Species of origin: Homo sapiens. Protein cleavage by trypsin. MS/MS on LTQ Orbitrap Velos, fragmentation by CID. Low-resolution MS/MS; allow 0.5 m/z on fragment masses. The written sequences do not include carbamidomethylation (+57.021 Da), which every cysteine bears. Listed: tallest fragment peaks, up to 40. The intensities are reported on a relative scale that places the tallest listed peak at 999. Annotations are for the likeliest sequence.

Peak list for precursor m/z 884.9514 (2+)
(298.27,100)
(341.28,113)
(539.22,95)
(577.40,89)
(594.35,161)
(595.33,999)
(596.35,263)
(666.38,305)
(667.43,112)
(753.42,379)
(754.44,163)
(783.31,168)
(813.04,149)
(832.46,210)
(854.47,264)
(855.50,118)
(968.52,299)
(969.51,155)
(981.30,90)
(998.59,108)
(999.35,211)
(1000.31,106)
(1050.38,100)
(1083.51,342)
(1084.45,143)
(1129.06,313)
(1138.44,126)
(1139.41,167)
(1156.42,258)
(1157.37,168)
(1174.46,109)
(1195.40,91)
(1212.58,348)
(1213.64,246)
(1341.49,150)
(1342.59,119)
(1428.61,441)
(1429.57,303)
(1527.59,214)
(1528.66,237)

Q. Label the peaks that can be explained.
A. 298.27 -> y2; 595.33 -> y5; 666.38 -> y6; 753.42 -> y7; 854.47 -> y8; 968.52 -> y9; 1083.51 -> y10; 1212.58 -> y11; 1428.61 -> y13; 1527.59 -> y14; 341.28 -> b3; 1174.46 -> b11; 577.40 -> y5-H2O; 539.22 -> b5-H2O; 783.31 -> b7-H2O; 999.35 -> b9-NH3; 1156.42 -> b11-H2O; 1341.49 -> y12 or b13-NH3; 596.35 -> y5 isotope; 667.43 -> y6 isotope; 754.44 -> y7 isotope; 855.50 -> y8 isotope; 969.51 -> y9 isotope; 1000.31 -> b9-NH3 isotope; 1084.45 -> y10 isotope; 1157.37 -> b11-H2O isotope; 1213.64 -> y11 isotope; 1429.57 -> y13 isotope; 1528.66 -> y14 isotope

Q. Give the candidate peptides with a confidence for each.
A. QLVSEEDNTSAPSLFK(+4)
Certainty: almost certain

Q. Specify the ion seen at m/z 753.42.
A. The peak at m/z 753.42 is the ion y7, which here means the last 7 residues (SAPSLFK), charge 1+.